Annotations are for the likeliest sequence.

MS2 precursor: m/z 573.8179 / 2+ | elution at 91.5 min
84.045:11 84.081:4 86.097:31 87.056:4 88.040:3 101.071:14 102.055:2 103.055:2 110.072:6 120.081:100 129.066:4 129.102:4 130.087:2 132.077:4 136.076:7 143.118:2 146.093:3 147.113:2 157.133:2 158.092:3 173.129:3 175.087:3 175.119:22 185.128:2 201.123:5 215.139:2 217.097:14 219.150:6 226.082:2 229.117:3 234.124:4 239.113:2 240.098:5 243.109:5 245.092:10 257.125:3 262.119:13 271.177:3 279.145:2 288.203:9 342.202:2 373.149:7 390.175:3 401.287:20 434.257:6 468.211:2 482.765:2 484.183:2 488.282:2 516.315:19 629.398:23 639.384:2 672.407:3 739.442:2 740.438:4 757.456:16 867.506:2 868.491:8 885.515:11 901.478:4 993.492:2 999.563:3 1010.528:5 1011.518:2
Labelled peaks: 84.045 imm(Q-NH3), 86.097 imm(L/I), 87.056 imm(N), 88.040 imm(D), 101.071 imm(Q), 120.081 imm(F), 158.092 y(1)-NH3, 175.119 y(1), 201.123 int(LD-CO), 229.117 int(LD), 234.124 a(2), 243.109 int(NQ), 245.092 b(2)-NH3, 257.125 int(QQ), 262.119 b(2), 271.177 y(2)-NH3, 288.203 y(2), 342.202 int(LDL), 373.149 b(3)-NH3, 390.175 b(3), 401.287 y(3), 434.257 y(7)-H2O^2+, 516.315 y(4), 629.398 y(5), 739.442 y(6)-H2O, 757.456 y(6), 867.506 y(7)-H2O, 868.491 y(7)-NH3, 885.515 y(7), 999.563 y(8)
ID: FNQQLDLLR [99%]
Modifications: none
Chemical formula: C51H83N15O15
Explained intensity: 76%
Bonds covered: 8 of 8
Source protein: Apyrase (LOC100787491, A0A368UGT8)
Protein positions: 72-80
Neutral mass: 1145.621 Da
Stretches of unproven order: none

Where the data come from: Source species: Glycine max. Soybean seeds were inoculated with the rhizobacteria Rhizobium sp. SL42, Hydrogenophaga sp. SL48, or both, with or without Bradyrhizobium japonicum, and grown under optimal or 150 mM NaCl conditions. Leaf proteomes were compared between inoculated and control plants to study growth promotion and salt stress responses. Conditions of this sample: material: leaf; setting: growth chamber, vermiculite; time: 28 days after planting. Protease: trypsin. Mass spectrometer used: Q Exactive HF.